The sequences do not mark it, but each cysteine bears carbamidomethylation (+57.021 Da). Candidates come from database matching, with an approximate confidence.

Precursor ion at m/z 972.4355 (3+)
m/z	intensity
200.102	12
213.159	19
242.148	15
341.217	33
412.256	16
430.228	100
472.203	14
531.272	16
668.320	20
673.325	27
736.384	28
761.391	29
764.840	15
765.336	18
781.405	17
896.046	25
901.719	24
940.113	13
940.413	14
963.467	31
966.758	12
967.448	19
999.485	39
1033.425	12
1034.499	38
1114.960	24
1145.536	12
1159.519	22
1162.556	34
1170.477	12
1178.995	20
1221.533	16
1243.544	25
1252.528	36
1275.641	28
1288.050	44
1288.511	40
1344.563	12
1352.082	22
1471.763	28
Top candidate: VLQAFQYVQSNPDEVCPANWTPGEK and a calcium ion in place of two protons (+37.947 Da), position not fixed by the fragments 40%
Measured neutral mass: 2914.285 Da
Ion assignments:
* 430.228 = y4
* 1288.050 = y22++
* 999.485 = y9
* 1252.528 = y21++
* 341.217 = b3
* 1243.544 = y21-H2O++
* 1114.960 = y19++
* 901.719 = y23+++
* 1352.082 = y23++
* 1159.519 = y10
* 1178.995 = y20++
* 213.159 = b2
* 412.256 = b4
* 531.272 = y5
* 242.148 = LQ internal
* 1170.477 = y20-NH3++
* 1033.425 = y18++
* 200.102 = QA internal
* 966.758 = precursor-NH3+++

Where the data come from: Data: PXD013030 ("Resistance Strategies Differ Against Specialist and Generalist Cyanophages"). Peptides were produced with trypsin as the protease. Peptides were fragmented with HCD and the spectra were recorded on Q Exactive.